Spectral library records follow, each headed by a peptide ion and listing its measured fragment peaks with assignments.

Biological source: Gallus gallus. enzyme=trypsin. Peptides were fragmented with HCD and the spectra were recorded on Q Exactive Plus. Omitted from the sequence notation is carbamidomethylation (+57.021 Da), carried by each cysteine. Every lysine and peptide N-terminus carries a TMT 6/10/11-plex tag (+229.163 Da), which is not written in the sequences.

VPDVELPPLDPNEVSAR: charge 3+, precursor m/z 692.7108
102.055/10 (immonium E)
110.071/11
115.086/8
120.081/16
136.075/12
175.118/10 (y1)
183.149/15 (internal LP-CO)
211.143/7 (internal LP)
226.117/17
230.169/36 (cleaved tag)
248.180/8
283.139/18
301.241/13 (a1)
326.170/15 (internal PLD)
329.237/46 (b1)
376.272/18
423.223/27 (internal PPLD)
444.301/9
541.317/29 (b3)
543.291/7 (y5-H2O)
549.284/16 (y10^2)
592.344/9
597.806/54 (y11^2)
640.386/22 (b4)
654.436/8
671.033/25
737.475/14
741.429/11 (a5)
755.486/14
769.427/88 (b5)
772.391/100 (y7)
854.507/10
882.506/26 (b6)
887.414/16 (y8)
900.521/9
918.552/15
927.976/10
1000.498/9 (y9)
1097.551/28 (y10)
1194.608/16 (y11)
Reliability: confident